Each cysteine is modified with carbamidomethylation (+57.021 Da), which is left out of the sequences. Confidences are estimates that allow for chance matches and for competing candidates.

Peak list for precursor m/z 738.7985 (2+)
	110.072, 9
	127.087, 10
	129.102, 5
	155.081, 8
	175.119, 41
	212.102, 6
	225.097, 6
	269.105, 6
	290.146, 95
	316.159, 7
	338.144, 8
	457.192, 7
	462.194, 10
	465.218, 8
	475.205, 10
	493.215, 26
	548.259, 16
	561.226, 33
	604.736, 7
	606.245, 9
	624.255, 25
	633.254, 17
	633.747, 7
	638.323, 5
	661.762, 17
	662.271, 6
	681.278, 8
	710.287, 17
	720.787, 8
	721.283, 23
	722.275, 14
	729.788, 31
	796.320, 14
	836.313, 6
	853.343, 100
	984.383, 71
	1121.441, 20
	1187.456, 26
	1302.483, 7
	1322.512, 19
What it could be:
1. GPGGSHMGGNYGDDR, firm, 99%
Molecular formula: C58H85N21O23S
Calculated mass: 1475.5848 Da
What each peak is: 175.12 (y1) | 290.15 (y2) | 462.19 (y4) | 796.32 (y7) | 853.34 (y8) | 984.38 (y9) | 1121.44 (y10) | 561.23 (y10^2) | 604.74 (y11^2) | 633.25 (y12^2) | 1322.51 (y13) | 661.76 (y13^2) | 710.29 (y14^2) | 155.08 (b2) | 212.10 (b3) | 493.22 (b6) | 624.26 (b7) | 681.28 (b8) | 1187.46 (b13) | 1302.48 (b14) | 721.28 (y6-H2O) | 722.28 (y6-NH3) | 836.31 (y8-NH3) | 338.14 (b5-H2O) | 475.21 (b6-H2O) | 606.25 (b7-H2O) | 127.09 (a2) | 465.22 (a6) | 729.79 (precursor-H2O^2) | 225.10 (int. SH) | 269.11 (int. HM) | 110.07 (immonium H)

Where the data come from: Taxon: Homo sapiens. Precursors were fragmented using HCD.